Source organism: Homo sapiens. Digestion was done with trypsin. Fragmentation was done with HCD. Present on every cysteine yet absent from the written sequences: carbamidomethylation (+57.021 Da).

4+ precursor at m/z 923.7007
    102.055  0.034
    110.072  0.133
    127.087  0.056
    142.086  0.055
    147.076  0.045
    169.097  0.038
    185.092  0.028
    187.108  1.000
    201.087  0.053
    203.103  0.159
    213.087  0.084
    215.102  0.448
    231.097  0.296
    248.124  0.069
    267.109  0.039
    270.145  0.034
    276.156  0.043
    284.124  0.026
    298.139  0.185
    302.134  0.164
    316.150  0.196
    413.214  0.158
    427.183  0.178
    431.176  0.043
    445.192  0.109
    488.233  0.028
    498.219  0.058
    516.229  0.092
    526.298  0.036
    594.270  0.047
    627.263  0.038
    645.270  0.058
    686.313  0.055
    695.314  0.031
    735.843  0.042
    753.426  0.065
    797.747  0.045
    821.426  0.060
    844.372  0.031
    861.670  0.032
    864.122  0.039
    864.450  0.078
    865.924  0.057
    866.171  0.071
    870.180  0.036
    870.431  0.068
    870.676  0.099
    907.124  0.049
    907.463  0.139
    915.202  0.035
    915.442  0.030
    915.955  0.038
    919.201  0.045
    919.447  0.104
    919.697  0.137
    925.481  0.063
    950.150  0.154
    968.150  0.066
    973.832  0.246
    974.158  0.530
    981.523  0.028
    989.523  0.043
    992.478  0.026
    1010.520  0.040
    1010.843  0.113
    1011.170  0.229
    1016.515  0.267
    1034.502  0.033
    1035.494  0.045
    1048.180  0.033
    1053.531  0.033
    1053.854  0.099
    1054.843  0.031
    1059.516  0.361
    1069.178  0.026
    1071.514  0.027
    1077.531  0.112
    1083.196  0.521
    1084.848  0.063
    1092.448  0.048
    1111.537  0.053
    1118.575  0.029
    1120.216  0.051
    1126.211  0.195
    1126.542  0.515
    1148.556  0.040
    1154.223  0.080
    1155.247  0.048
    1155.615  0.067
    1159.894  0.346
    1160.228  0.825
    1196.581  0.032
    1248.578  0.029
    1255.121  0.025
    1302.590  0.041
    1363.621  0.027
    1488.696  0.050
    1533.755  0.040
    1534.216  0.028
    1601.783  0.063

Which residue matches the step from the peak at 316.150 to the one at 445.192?
The observed gap, 129.042, agrees with the residue mass of glutamate (E), 129.043.

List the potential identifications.
- DVTEAEQAEEQARQEEQVVRQQELDNLLHEK [99%]

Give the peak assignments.
imm E 102.055, imm H 110.072, a(2) 187.108, internal EA 201.087, internal TE-CO 203.103, internal TE-H2O 213.087, b(2) 215.102, internal TE 231.097, internal HE 267.109, y(2) 276.156, internal TEA-H2O 284.124, b(3)-H2O 298.139, internal TEA 302.134, b(3) 316.150, y(3) 413.214, b(4)-H2O 427.183, internal TEAE 431.176, b(4) 445.192, a(5) 488.233, b(5)-H2O 498.219, b(5) 516.229, y(4) 526.298, b(6)-H2O 627.263, b(6) 645.270, y(6) 753.426, y(19) 3+ 797.747, y(20) 3+ 821.426, b(8) 844.372, y(21) 3+ 864.122, y(21) 3+ M+1 864.450, y(29) 4+ 870.180, y(29) 4+ M+1 870.431, y(29) 4+ M+2 870.676, y(22) 3+ 907.124, y(22) 3+ M+1 907.463, precursor-H2O 4+ 919.201, precursor-NH3 4+ 919.447, precursor-NH3 4+ M+1 919.697, y(23) 3+ 950.150, y(24) 3+ 973.832, y(24) 3+ M+1 974.158, y(8) 981.523, y(16) 2+ 989.523, y(25) 3+ 1016.515, y(26) 3+ 1059.516, y(27) 3+ 1083.196, y(28) 3+ 1126.211, y(28) 3+ M+1 1126.542, y(29) 3+ 1159.894, y(29) 3+ M+1 1160.228